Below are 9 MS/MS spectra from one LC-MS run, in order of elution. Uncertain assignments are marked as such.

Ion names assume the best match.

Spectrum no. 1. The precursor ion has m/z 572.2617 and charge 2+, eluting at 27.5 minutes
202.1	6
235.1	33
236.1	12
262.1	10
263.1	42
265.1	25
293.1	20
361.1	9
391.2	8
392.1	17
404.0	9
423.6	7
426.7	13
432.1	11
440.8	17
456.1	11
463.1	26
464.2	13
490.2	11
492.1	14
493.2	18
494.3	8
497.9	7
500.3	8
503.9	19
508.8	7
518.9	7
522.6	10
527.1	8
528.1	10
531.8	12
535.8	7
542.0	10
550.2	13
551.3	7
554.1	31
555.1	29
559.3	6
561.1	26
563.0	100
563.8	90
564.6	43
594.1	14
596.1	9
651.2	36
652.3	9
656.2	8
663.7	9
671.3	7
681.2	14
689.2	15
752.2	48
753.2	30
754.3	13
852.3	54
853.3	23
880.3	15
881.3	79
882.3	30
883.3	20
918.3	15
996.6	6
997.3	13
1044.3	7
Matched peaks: [(463.1, "y4"), (594.1, "y5 +M"), (651.2, "y6 +G"), (752.2, "y7 +T"), (881.3, "y8 +Q[+0.9840]"), (1044.3, "y9 +Y"), (263.1, "b2 +VY"), (392.1, "b3 +Q[+0.9840]"), (493.2, "b4 +T"), (550.2, "b5 +G"), (681.2, "b6 +M"), (997.3, "b9 +GC[+57.0215]V"), (880.3, "b8-18"), (235.1, "a2"), (563.0, "precursor-18^2"), (494.3, "b4 iso1"), (652.3, "y6 iso1"), (753.2, "y7 iso1"), (882.3, "y8 iso1")]
Candidate: VYQ[+0.9840]TGMGC[+57.0215]VK 0.99
Modified residues: deamidation on Q3 and carbamidomethylation on C8 | Mass error: -1.0 ppm | Bonds covered: 7 of 9

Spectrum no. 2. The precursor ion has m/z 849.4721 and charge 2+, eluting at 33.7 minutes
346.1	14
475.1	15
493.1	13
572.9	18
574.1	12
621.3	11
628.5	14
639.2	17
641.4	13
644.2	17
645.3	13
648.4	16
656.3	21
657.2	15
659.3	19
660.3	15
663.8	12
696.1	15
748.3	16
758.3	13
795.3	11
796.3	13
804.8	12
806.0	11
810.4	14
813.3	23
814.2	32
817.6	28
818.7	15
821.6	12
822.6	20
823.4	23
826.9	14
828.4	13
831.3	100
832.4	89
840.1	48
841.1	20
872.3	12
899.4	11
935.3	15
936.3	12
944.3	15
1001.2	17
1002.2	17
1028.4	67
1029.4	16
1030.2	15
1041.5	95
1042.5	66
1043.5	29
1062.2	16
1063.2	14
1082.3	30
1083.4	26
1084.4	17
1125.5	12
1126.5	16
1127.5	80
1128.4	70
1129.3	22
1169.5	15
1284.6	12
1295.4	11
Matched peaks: [(346.1, "y4"), (475.1, "y5 +E"), (659.3, "y7 +AI"), (758.3, "y8 +V"), (944.3, "y10 +VS"), (1041.5, "y11 +P"), (1169.5, "y12 +Q"), (656.3, "b6"), (828.4, "y9-17"), (639.2, "b6-17"), (628.5, "a6"), (840.1, "precursor-18^2"), (1042.5, "y11 iso1")]
Candidate: KALTNQPVSVAIEGGGR picked at isotope +1 0.85
Modified residues: none | Bonds covered: 7 of 16

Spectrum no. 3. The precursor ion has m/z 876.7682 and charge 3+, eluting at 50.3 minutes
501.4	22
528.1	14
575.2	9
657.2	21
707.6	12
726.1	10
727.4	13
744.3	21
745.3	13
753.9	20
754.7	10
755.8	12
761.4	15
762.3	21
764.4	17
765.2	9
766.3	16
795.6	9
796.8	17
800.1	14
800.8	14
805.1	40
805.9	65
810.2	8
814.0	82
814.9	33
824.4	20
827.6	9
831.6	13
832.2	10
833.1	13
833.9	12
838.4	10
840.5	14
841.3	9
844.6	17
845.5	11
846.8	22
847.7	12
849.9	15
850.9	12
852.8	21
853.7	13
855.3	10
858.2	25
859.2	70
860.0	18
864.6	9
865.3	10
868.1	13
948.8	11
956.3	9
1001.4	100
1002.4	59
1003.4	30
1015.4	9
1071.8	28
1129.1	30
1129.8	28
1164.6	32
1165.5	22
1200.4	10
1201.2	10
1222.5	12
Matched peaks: [(575.2, "y5"), (1001.4, "y9"), (707.6, "b13^2"), (764.4, "b14^2 +N"), (814.0, "b15^2 +V"), (805.1, "b15-18^2"), (1002.4, "y9 iso1")]
Candidate: QKENANEAAQVTENVPESIVEEAK picked at isotope +1 0.30

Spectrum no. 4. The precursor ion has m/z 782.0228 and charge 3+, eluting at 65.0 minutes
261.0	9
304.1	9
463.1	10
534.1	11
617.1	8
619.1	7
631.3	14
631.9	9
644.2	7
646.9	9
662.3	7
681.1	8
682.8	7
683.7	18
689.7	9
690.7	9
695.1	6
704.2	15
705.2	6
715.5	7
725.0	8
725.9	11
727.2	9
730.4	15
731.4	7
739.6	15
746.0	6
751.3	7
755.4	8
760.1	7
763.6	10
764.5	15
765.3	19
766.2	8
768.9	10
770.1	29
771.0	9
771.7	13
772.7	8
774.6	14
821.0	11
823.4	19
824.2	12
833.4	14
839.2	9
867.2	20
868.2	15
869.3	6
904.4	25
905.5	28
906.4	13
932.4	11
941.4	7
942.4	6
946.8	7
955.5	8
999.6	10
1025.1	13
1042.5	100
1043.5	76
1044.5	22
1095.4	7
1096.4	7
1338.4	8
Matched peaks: [(463.1, "y3 +QC[+57.0215]R"), (534.1, "y4 +A"), (704.2, "y6 +GL"), (867.2, "y7 +Y"), (823.4, "y14^2"), (955.5, "y16^2 +TY"), (1042.5, "y18^2 +SS"), (261.0, "b2 +FI"), (689.7, "b12^2"), (739.6, "b13^2 +V"), (821.0, "b14^2 +Y"), (941.4, "b17^2 +GLA"), (631.3, "b11-18^2"), (932.4, "b17-18^2"), (730.4, "y12^2 or b13-18^2"), (705.2, "y6 iso1")]
Candidate: FISSTYGEEENVVYGLAQC[+57.0215]R plus a sodium ion in place of a proton (+21.982 Da), site not determined 0.40

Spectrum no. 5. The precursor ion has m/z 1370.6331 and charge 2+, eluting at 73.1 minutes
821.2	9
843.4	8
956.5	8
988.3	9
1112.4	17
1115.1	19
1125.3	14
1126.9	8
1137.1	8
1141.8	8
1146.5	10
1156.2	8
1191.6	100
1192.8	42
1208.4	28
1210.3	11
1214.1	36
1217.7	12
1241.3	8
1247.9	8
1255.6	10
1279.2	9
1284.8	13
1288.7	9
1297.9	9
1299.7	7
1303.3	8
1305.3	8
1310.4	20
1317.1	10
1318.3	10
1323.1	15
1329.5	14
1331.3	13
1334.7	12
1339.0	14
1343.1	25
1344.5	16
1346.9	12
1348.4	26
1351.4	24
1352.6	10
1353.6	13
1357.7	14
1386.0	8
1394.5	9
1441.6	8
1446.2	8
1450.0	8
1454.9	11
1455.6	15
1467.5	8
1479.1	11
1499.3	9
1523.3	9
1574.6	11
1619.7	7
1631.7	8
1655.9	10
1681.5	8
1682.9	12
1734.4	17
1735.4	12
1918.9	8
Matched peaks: [(843.4, "y8"), (956.5, "y9 +L"), (1214.1, "y11 +EQ"), (1619.7, "y15"), (1284.8, "y24^2"), (1208.4, "b12"), (988.3, "b10-18"), (1191.6, "b12-17"), (1394.5, "b14-18"), (1192.8, "b12-17 iso1")]
Candidate: TAAC[+57.0215]GGTQC[+57.0215]VN[+0.9840]SFGDEQLAVDLLANK 0.60

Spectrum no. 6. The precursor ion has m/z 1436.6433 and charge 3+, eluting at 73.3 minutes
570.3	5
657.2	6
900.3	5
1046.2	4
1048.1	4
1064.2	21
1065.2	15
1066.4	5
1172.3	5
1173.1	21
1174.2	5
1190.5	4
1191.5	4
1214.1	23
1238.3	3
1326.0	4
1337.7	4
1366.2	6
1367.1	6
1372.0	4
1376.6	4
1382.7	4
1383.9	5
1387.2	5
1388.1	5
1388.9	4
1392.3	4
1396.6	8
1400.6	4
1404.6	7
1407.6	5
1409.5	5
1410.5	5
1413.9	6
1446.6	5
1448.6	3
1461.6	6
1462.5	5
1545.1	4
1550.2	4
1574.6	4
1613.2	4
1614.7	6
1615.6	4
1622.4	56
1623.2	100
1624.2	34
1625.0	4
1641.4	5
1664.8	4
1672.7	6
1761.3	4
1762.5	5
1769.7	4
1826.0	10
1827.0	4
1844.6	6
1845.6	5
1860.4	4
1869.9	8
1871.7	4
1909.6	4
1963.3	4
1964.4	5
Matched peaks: [(570.3, "y5"), (657.2, "y6 +S"), (1446.6, "y13"), (1173.1, "y20^2"), (1461.6, "y25^2"), (1623.2, "y29^2"), (1844.6, "y33^2"), (1064.2, "b9"), (1367.1, "b24^2"), (1641.4, "b29^2"), (1769.7, "b31^2 +QE"), (1826.0, "b32^2 +L"), (1869.9, "b33^2 +S"), (1065.2, "b9 iso1")]
Candidate: DFDIEGC[+57.0215]QVPGPASC[+57.0215]NSEPGKN[+0.9840]WWEGAQYQELSPVQAR 0.60; DFDIEGC[+57.0215]QVPGPASC[+57.0215]N[+0.9840]SEPGKNWWEGAQYQELSPVQAR 0.05
Same sequence; the site is what is uncertain.

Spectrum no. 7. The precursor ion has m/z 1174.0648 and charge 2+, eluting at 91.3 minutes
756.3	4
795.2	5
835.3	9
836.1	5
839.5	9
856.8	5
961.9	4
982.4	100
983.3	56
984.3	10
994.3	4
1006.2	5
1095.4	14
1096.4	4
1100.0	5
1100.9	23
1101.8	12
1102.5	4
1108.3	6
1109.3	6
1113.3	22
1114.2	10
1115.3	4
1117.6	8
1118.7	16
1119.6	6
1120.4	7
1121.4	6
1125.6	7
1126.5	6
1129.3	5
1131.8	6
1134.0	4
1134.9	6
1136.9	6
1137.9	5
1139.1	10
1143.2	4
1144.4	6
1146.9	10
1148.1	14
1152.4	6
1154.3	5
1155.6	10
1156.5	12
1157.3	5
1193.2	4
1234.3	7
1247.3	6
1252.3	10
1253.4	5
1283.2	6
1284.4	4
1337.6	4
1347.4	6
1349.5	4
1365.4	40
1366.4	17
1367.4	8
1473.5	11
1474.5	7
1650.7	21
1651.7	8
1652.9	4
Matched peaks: [(756.3, "y6"), (982.4, "y8 +PE"), (1095.4, "y9 +I"), (1337.6, "y11 +EL"), (994.3, "y16^2"), (1139.1, "b9"), (1252.3, "b10 +L"), (1365.4, "b11 +I"), (1234.3, "b10-18"), (1347.4, "b11-18"), (983.3, "y8 iso1"), (1096.4, "y9 iso1"), (1253.4, "b10 iso1"), (1366.4, "b11 iso1")]
Candidate: VFIMDN[+0.9840]C[+57.0215]EELIPEYLSFVK 0.35; VFIMDN[+0.9840]C[+57.0215]EEIIPEYLSFVK 0.35
The sequence fits with Ile and with Leu.

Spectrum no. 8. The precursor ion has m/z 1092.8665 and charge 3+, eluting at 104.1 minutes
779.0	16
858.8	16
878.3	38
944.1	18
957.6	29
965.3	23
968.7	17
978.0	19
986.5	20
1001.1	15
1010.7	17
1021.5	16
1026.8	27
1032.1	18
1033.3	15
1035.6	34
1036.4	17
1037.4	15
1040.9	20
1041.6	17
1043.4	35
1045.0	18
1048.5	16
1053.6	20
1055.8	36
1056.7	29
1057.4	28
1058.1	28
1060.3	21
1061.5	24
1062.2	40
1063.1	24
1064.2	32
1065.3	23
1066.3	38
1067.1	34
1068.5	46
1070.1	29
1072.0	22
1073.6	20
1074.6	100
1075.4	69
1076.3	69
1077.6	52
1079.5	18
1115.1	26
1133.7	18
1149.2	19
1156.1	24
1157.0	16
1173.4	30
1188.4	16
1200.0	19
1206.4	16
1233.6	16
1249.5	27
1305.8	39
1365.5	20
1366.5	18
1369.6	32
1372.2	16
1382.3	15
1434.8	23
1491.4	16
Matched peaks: [(878.3, "y7"), (1035.6, "b19^2"), (1156.1, "b21^2 +LQ"), (1249.5, "b23^2 +SV"), (1305.8, "b24^2 +L"), (1369.6, "b25^2 +Q")]
Candidate: MKNDPAFSYDETVQTAISALQSVLQEDFK picked at isotope +1 0.50

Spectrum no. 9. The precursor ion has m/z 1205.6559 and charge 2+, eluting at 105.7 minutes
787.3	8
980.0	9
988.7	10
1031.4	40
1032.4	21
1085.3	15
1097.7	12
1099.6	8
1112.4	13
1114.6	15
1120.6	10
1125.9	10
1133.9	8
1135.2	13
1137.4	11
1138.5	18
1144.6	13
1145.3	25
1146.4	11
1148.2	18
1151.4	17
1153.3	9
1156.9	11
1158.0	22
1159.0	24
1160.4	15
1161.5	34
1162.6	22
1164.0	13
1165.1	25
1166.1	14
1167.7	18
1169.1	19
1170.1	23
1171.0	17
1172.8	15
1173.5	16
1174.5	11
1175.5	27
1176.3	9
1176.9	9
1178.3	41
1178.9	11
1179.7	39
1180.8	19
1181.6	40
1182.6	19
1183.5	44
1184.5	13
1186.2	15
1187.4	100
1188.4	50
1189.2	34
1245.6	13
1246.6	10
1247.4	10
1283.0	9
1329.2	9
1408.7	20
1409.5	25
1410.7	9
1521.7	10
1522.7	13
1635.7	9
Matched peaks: [(1031.4, "y9"), (1144.6, "y10 +L"), (1245.6, "y11 +T"), (1408.7, "y12 +Y"), (1521.7, "y13 +I"), (1161.5, "y20^2"), (1032.4, "y9 iso1"), (1246.6, "y11 iso1")]
Candidate: SPLSFNEIIYTLPMLTILTDK picked at isotope +1 0.55

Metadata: The digestion used trypsin. MS2 fragmentation method: CID. Fragments were measured at unit resolution, so match them within 0.5 m/z.